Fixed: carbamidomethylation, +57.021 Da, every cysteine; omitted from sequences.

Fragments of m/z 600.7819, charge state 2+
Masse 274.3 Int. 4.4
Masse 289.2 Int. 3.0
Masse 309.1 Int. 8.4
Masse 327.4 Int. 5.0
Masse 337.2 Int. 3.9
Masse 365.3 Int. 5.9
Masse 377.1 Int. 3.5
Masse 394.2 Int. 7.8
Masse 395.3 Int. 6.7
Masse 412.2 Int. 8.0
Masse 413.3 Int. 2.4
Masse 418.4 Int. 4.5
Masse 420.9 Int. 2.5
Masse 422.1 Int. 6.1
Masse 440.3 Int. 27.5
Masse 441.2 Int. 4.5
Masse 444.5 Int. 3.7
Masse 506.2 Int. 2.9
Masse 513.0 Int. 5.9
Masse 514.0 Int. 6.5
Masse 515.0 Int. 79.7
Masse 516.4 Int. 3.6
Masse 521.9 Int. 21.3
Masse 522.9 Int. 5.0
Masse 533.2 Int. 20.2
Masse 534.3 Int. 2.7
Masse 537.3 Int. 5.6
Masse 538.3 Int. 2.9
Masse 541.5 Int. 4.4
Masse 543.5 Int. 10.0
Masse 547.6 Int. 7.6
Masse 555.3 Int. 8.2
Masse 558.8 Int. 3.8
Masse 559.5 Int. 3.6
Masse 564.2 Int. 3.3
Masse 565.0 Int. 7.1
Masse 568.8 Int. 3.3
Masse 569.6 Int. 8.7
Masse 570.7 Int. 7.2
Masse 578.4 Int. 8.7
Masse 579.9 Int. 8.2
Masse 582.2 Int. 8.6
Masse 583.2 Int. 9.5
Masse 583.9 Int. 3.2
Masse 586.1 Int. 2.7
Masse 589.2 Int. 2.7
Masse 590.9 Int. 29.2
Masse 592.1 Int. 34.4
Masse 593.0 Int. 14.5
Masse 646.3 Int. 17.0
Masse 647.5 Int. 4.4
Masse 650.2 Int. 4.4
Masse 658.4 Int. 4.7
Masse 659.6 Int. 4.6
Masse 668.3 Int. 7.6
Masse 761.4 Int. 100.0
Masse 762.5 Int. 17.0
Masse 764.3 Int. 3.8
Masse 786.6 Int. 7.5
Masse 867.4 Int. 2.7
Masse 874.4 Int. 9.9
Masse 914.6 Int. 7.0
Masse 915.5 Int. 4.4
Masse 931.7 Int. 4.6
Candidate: DGPGIDIDENR, 0.99
Mods: none | Formula: C48H77N15O21 | Mass error: +6.2 ppm | Explained intensity: 56% | Bonds covered: 8 of 10 | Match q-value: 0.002 | Measured neutral mass: 1199.549 Da | Order taken from the database: P3-G4, N10-R11
Fragment assignments:
mz,ion
289.2,y2
309.1,b4-H2O
418.4,y3
422.1,b5-H2O
440.3,b5
441.2,b5 13C
515.0,y9++
533.2,y4
534.3,y4 13C
537.3,b6-H2O
543.5,y10++
555.3,b6
592.1,precursor-H2O++
646.3,y5
668.3,b7
761.4,y6
762.5,y6 13C
874.4,y7

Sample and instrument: Sample origin: Serendipita vermifera MAFF 305830. Recorded for this sample: method: 2D LC-MS/MS, LTQ Orbitrap. Proteolysis was carried out with trypsin. The fragment scans are low resolution (about ±0.5 m/z).